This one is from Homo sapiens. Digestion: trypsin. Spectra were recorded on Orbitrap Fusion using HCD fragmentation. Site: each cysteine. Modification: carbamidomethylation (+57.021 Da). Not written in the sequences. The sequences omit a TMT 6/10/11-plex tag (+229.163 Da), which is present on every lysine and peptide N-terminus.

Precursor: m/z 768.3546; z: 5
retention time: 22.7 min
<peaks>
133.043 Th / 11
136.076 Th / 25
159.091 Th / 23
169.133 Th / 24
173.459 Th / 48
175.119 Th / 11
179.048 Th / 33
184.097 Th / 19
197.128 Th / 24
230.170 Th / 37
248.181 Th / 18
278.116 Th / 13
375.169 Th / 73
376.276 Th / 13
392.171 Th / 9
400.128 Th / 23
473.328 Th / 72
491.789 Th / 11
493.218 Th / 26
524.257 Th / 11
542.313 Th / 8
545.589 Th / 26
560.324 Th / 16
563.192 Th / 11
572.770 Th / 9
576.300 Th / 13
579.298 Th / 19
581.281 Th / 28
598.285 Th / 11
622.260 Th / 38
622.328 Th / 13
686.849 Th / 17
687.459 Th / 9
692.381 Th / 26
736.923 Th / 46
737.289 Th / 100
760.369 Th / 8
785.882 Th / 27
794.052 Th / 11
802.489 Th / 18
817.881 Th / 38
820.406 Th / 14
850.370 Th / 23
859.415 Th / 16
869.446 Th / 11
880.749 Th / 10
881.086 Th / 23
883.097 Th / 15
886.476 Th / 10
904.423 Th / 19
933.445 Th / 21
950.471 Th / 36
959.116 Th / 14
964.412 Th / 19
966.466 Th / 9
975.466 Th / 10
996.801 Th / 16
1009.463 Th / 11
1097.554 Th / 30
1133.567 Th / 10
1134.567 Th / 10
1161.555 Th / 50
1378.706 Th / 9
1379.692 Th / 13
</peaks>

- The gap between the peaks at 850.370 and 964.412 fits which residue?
  Delta = 114.042; match: asparagine (N) (residue mass 114.043).

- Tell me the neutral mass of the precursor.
  3836.737 Da [(m/z − 1.00728) × 5].

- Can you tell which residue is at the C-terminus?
  R, arginine.

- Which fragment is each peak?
  175.119 -> y1, 392.171 -> y3, 493.218 -> y4, 622.260 -> y5, 737.289 -> y6, 850.370 -> y7, 964.412 -> y8, 1009.463 -> y15 2+, 491.789 -> b4 2+, 542.313 -> b5 2+, 622.328 -> b6 2+, 686.849 -> b7 2+, 760.369 -> b8 2+, 817.881 -> b9 2+, 545.589 -> b9 3+, 794.052 -> b13 3+, 880.749 -> b15 3+, 904.423 -> b16 3+, 996.801 -> b18 3+, 560.324 -> internal SDK, 133.043 -> imm. C(cam), 136.076 -> imm. Y, 159.091 -> imm. W, 230.170 -> tag ion, 881.086 -> b15 3+ isotope

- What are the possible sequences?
  EHKETCEM(ox)DWSDKMEAYNIDETCGR
Assignment confidence: confident, 99%
Lower-ranked matches: none